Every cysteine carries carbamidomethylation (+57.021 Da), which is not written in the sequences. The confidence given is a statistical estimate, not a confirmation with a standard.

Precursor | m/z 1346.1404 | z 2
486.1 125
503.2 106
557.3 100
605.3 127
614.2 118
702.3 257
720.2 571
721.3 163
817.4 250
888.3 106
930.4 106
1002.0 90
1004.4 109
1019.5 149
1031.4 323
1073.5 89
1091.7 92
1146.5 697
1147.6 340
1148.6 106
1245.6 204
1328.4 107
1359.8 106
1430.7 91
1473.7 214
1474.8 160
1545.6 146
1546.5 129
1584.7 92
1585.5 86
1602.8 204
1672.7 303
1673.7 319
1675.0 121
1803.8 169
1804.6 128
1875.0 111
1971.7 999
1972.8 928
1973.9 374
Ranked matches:
  DPVMNYPAMAQDLVDTLDAQQIDK (prob. 0.99)
Modifications: none
Intensity explained: 83%
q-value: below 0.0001
Source protein: Esterase YbfF (ybfF, P75736)
Position in protein: 59-82
Neutral mass: 2690.266 Da
Residues the ladder does not order: D1-N5, P7-A8, A10-Q11, D12-L13, L17-D18, A19-Q20, Q21-K24
Fragment matches:
- 486.1: y4-NH3+
- 503.2: y4+
- 557.3: b5+
- 614.2: y5-NH3+
- 702.3: y6+
- 720.2: b6+
- 721.3: b6+ 13C
- 817.4: y7+ or b7+
- 888.3: b8+
- 930.4: y8+
- 1019.5: b9+
- 1031.4: y9+
- 1073.5: b10-NH3+
- 1146.5: y10+
- 1147.6: y10+ 13C
- 1245.6: y11+
- 1473.7: y13+
- 1474.8: y13+ 13C
- 1545.6: b14+
- 1546.5: b14+ 13C
- 1584.7: y14-NH3+
- 1585.5: y14-NH3+ 13C
- 1672.7: y15+
- 1673.7: y15+ 13C
- 1803.8: y16+
- 1804.6: y16+ 13C
- 1875.0: y17+ or b17+
- 1971.7: y18+
- 1972.8: y18+ 13C

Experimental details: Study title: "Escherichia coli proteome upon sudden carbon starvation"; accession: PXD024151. Species sampled: Escherichia coli. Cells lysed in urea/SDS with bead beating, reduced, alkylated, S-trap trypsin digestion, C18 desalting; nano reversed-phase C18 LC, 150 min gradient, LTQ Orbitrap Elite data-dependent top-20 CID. The sample: material: cells. Proteolytic enzyme: trypsin. MS/MS on LTQ Orbitrap Elite, fragmentation by CID. Fragment tolerance: 0.5 m/z.